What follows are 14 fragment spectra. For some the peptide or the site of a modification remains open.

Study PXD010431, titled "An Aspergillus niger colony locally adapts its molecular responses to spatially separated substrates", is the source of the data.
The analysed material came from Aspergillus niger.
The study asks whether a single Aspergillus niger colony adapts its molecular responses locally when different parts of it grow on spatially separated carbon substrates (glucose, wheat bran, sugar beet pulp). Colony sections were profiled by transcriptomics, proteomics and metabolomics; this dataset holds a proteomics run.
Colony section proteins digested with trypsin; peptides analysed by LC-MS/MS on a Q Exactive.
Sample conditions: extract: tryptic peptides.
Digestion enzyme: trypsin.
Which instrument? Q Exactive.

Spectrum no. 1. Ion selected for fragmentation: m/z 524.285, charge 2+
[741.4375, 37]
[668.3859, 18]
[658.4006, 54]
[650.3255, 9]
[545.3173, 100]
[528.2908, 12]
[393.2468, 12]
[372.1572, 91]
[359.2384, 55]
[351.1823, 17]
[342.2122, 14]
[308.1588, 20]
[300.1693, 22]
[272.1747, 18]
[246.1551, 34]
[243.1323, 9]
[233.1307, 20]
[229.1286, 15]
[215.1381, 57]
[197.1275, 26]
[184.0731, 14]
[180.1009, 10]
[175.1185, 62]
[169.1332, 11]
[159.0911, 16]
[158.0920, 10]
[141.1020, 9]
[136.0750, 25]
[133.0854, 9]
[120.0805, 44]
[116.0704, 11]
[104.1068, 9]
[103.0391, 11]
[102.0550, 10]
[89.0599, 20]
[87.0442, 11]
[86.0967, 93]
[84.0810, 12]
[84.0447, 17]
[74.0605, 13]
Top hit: ELM[Oxidation]IWLAR, 99%
Fragment ions: y4 (545.3173) | immonium L/I (86.0967) | b3-H2O (372.1572) | y1 (175.1185) | a2 (215.1381) | y3 (359.2384) | y5 (658.4006) | y6-CH4SO (741.4375) | y2 (246.1551) | internal-IW (300.1693) | internal-IW-CO (272.1747) | immonium E-H2O (84.0447) | immonium W (159.0911) | y2-NH3 (229.1286) | y3-NH3 (342.2122) | y4-NH3 (528.2908) | y1-NH3 (158.0920) | a1 (102.0550) | b2 (243.1323)

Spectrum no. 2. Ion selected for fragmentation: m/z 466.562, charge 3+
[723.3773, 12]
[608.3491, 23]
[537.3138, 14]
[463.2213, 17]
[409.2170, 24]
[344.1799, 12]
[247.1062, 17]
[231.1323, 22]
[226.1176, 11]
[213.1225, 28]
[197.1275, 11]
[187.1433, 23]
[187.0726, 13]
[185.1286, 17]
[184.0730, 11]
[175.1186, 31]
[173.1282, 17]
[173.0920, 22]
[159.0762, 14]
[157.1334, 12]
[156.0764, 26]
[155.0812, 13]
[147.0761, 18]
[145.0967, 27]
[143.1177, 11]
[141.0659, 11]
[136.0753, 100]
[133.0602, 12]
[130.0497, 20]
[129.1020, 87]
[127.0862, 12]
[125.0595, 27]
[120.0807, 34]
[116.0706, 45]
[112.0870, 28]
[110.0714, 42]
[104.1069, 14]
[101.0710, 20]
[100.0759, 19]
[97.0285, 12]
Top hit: ATLADSDDAKAYR picked at isotope +1, 99%
Fragment ions: immonium Y (136.0753) | y1 (175.1186) | immonium R-NH3 (112.0870) | a2 (145.0967) | y3 (409.2170) | y5 (608.3491) | b2 (173.0920) | y8++ (463.2213) | y4 (537.3138) | b2-H2O (155.0812) | y6 (723.3773)

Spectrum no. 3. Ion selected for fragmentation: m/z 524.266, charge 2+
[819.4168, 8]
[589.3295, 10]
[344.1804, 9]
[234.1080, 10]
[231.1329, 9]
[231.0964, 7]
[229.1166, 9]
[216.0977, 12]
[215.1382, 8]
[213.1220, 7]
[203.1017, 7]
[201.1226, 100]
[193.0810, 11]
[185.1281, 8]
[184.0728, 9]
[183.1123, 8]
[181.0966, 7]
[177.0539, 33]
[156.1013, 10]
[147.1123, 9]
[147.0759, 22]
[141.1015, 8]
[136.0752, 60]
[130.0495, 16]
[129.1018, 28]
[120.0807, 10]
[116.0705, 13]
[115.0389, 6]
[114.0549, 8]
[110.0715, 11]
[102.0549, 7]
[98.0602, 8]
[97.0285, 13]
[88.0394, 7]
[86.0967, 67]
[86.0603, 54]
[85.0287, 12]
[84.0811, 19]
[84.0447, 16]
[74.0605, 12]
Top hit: DITENTNLK, 35%
Fragment ions: a2 (201.1226) | immonium L/I (86.0967) | y1-H2O (129.1018) | immonium K-NH3 (84.0811) | immonium E-H2O (84.0447) | immonium T (74.0605) | y5 (589.3295) | b2 (229.1166) | internal-ITE (344.1804) | y1 (147.1123) | y7 (819.4168) | a1 (88.0394) | immonium E (102.0549)

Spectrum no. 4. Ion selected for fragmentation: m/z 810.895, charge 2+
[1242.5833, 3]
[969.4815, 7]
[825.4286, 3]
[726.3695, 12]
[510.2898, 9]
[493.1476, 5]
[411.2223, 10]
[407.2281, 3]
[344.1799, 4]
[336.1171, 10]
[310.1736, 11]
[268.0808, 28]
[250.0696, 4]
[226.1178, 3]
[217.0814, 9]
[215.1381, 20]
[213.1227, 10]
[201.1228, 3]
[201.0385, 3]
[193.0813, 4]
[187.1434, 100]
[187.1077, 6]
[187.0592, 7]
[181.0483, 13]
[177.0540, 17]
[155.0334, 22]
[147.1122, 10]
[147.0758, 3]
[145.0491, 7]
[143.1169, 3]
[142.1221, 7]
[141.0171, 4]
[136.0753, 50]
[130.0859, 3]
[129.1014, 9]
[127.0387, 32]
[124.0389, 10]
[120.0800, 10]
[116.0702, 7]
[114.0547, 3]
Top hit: TIYGDTGSVSEVTYK picked at isotope +1, 99%
Fragment ions: a2 (187.1434) | immonium Y (136.0753) | b2 (215.1381) | y6 (726.3695) | y2 (310.1736) | y1 (147.1122) | y3 (411.2223) | internal-YGD (336.1171) | y1-H2O (129.1014) | internal-DT (217.0814) | y4 (510.2898) | y9 (969.4815) | internal-SV (187.1077) | y1-NH3 (130.0859) | y12 (1242.5833) | internal-VT (201.1228) | y7 (825.4286)

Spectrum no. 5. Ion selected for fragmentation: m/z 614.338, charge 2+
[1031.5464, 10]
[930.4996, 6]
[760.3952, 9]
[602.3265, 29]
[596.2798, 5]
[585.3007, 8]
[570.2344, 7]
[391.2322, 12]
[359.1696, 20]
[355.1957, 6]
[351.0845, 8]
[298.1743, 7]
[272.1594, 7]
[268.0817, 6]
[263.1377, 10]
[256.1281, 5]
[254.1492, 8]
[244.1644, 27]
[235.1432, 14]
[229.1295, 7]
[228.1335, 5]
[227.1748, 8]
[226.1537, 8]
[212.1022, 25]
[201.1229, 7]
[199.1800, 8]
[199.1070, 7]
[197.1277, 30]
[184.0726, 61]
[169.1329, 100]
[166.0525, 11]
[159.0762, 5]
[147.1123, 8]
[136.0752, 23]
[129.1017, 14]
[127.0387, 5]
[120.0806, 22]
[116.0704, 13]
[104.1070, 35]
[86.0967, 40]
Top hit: PVTGLGTPNFPK, 99%
Fragment ions: a2 (169.1329) | immonium L/I (86.0967) | b2 (197.1277) | y5 (602.3265) | y2 (244.1644) | internal-PN (212.1022) | immonium F (120.0806) | internal-PNF (359.1696) | y1-H2O (129.1017) | y3 (391.2322) | y10 (1031.5464) | y7 (760.3952) | internal-TGL-H2O (254.1492) | y1 (147.1123) | y5-NH3 (585.3007) | y2-H2O (226.1537) | internal-VT (201.1229) | internal-TGL (272.1594) | internal-TP (199.1070) | b3 (298.1743) | b4 (355.1957) | y9 (930.4996) | internal-TG (159.0762) | internal-GTP (256.1281) | internal-GLG (228.1335)

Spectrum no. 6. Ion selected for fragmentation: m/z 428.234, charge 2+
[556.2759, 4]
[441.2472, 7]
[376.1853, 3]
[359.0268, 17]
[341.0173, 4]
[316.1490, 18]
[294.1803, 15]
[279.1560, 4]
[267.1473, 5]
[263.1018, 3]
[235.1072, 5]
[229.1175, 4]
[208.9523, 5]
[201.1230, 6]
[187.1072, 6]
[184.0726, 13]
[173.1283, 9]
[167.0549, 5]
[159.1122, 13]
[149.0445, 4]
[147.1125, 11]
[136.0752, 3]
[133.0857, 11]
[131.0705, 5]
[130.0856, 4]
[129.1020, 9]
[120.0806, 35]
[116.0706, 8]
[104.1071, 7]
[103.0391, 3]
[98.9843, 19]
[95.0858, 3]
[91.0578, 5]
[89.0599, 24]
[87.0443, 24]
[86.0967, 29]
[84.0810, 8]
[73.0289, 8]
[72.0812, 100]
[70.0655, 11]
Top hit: VSLDFFK, 80%
Fragment ions: immonium V (72.0812) | immonium F (120.0806) | immonium L/I (86.0967) | internal-SLD (316.1490) | y2 (294.1803) | a2 (159.1122) | y1 (147.1125) | y1-H2O (129.1020) | internal-SL-CO (173.1283) | immonium K-NH3 (84.0810) | y3 (441.2472) | internal-SL (201.1230) | b2 (187.1072) | internal-DF-CO (235.1072) | y1-NH3 (130.0856) | internal-LD (229.1175) | y4 (556.2759) | internal-DF (263.1018) | internal-LDF (376.1853)

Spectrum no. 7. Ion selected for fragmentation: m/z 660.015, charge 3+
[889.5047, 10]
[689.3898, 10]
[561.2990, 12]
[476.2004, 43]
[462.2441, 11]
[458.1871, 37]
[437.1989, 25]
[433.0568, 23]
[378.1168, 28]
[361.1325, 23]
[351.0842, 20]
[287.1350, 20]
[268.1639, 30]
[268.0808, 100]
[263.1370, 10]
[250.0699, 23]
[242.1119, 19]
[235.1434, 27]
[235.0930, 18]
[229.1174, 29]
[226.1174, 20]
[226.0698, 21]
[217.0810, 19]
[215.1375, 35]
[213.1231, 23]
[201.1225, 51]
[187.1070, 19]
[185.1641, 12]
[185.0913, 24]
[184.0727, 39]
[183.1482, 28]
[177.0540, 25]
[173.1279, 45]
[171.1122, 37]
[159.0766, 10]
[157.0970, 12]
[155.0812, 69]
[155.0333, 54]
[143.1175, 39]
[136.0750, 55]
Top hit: GPLISM[Oxidation]SGTDITVKQASGAK picked at isotope +1, 80%
Fragment ions: b2 (155.0812) | y2-NH3 (201.1225) | b3 (268.1639) | y6 (561.2990) | y7 (689.3898) | y9 (889.5047)

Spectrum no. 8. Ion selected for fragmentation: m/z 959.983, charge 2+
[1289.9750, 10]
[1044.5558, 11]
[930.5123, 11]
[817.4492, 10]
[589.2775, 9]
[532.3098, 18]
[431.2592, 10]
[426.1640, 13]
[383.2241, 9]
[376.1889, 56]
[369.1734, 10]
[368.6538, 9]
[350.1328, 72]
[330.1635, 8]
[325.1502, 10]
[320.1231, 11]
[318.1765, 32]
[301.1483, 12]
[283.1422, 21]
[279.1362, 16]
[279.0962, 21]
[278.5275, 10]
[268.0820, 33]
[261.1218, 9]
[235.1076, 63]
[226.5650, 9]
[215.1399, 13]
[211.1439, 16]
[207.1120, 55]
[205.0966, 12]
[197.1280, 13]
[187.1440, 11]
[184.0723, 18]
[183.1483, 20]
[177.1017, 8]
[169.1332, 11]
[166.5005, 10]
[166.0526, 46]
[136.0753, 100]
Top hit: AYDFYTINIDAVTLNGK picked at isotope +1, 98%
Fragment ions: immonium Y (136.0753) | b3 (350.1328) | b2 (235.1076) | a2 (207.1120) | y3 (318.1765) | internal-YD (279.0962) | y5 (532.3098) | internal-TI-H2O (197.1280) | internal-TI (215.1399) | internal-YDF (426.1640) | y3-NH3 (301.1483) | y9 (930.5123) | y10 (1044.5558) | internal-TI-CO (187.1440) | y8 (817.4492) | y4 (431.2592)

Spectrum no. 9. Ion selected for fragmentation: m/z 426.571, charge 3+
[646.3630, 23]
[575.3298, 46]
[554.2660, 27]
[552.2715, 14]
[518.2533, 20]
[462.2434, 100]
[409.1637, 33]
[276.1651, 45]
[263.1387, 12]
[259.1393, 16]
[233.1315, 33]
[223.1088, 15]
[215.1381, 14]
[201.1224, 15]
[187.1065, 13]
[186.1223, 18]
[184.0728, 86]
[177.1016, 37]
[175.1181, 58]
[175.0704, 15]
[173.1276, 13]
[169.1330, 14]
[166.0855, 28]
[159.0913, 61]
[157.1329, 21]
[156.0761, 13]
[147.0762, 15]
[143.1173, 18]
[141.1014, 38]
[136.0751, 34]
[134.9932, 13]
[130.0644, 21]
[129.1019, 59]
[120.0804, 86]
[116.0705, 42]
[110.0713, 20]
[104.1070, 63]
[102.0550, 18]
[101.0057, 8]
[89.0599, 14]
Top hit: SSGKGTLALWTR picked at isotope +1, 99%
Fragment ions: y3 (462.2434) | immonium W (159.0913) | y1 (175.1181) | y4 (575.3298) | y2 (276.1651) | y5 (646.3630) | b6 (518.2533) | y2-NH3 (259.1393) | a2 (147.0762) | b2 (175.0704)

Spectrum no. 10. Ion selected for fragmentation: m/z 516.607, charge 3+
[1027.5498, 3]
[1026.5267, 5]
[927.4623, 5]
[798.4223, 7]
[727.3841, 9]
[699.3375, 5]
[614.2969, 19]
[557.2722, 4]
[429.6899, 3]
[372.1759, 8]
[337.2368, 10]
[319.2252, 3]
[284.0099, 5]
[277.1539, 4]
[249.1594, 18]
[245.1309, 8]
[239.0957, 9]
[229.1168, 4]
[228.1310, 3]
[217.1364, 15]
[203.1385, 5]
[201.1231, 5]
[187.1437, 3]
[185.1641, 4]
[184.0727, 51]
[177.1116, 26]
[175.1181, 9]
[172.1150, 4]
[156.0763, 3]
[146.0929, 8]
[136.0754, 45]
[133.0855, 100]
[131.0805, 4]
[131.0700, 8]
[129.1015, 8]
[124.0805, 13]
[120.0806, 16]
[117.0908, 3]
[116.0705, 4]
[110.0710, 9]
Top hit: YLMIVEAIGSTGHR picked at isotope +1, 99%
Fragment ions: immonium Y (136.0754) | y6 (614.2969) | a2 (249.1594) | y7 (727.3841) | y1 (175.1181) | immonium H (110.0710) | y8 (798.4223) | y9 (927.4623) | y10 (1026.5267) | b2 (277.1539) | y5 (557.2722)

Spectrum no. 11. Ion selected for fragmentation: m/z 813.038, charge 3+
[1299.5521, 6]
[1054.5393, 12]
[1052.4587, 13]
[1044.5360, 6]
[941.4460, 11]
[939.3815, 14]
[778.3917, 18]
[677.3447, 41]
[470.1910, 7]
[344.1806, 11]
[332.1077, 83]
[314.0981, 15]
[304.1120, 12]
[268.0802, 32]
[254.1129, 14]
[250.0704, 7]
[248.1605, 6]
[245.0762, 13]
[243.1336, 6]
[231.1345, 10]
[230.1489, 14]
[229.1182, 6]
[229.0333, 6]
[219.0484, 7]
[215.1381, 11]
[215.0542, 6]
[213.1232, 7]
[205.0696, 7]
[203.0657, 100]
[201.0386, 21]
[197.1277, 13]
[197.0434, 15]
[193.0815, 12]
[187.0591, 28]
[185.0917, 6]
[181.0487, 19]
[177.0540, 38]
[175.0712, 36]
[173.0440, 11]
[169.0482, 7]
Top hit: SDELPSSEQTGHDLYTPSSSATK, 90%
Fragment ions: b2 (203.0657) | b3 (332.1077) | y7 (677.3447) | a2 (175.0712) | y8 (778.3917) | b3-H2O (314.0981) | y2-H2O (230.1489) | internal-DE (245.0762) | a3 (304.1120) | y10 (1054.5393) | y9 (941.4460) | internal-EL-CO (215.1381) | y2-NH3 (231.1345) | internal-EL (243.1336) | internal-DL (229.1182) | y2 (248.1605) | internal-PS (185.0917)

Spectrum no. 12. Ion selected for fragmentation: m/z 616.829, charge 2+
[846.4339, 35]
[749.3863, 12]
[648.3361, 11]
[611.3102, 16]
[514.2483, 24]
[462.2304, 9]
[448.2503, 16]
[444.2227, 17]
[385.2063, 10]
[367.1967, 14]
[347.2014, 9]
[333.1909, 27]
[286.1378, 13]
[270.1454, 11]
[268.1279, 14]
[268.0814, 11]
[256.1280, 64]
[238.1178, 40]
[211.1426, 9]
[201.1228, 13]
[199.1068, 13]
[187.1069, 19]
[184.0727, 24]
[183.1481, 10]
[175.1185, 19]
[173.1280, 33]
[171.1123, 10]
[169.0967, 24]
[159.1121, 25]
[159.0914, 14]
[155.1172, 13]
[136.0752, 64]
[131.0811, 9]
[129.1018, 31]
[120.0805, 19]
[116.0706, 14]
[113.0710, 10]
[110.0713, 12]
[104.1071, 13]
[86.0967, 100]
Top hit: VSSIPTSVEWK, 99%
Fragment ions: immonium L/I (86.0967) | b3-H2O (256.1280) | y7 (846.4339) | internal-SI-CO (173.1280) | y1-H2O (129.1018) | y2 (333.1909) | a2 (159.1121) | internal-PTSVE (514.2483) | b2-H2O (169.0967) | b2 (187.1069) | y3-H2O (444.2227) | internal-PTS-H2O (268.1279) | immonium W (159.0914) | internal-PTS (286.1378) | internal-SI (201.1228) | internal-PT (199.1068) | y6 (749.3863) | y5 (648.3361) | internal-IP-CO (183.1481) | internal-PT-CO (171.1123) | internal-SSIP (385.2063) | internal-IP (211.1426) | y3 (462.2304)

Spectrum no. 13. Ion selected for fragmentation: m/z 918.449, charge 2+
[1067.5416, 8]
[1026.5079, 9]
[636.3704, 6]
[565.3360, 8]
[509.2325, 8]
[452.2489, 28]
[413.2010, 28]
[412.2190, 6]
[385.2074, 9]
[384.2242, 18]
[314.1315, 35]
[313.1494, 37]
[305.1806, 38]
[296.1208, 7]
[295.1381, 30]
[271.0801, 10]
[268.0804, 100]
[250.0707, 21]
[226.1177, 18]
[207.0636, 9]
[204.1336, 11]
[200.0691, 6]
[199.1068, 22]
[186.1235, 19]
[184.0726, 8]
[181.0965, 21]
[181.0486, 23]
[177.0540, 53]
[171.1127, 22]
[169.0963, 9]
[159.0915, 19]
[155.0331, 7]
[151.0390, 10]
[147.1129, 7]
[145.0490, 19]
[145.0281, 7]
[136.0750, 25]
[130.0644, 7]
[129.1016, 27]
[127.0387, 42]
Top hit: PTNVNGWSSEQALFTGK, 99%
Fragment ions: y3 (305.1806) | b3 (313.1494) | b3-H2O (295.1381) | y4 (452.2489) | y1-H2O (129.1016) | b2 (199.1068) | a2 (171.1127) | b2-H2O (181.0965) | immonium W (159.0915) | y2-H2O (186.1235) | a4 (384.2242) | y2 (204.1336) | y5 (565.3360) | y10 (1067.5416) | b5-NH3 (509.2325) | b3-NH3 (296.1208) | y1 (147.1129) | y6 (636.3704) | b4 (412.2190)

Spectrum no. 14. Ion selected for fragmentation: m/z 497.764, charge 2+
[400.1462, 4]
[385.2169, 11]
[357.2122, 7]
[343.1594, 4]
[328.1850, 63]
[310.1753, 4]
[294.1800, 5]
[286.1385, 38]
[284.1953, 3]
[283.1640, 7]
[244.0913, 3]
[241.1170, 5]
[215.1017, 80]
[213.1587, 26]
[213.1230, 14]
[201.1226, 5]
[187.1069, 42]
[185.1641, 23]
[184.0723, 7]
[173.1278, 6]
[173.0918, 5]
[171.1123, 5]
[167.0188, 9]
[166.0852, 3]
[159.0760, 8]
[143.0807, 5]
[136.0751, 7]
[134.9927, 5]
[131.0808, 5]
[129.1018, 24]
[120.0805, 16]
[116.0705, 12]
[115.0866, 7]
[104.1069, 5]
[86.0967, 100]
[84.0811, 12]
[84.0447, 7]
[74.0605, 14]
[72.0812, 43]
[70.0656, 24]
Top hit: no reliable match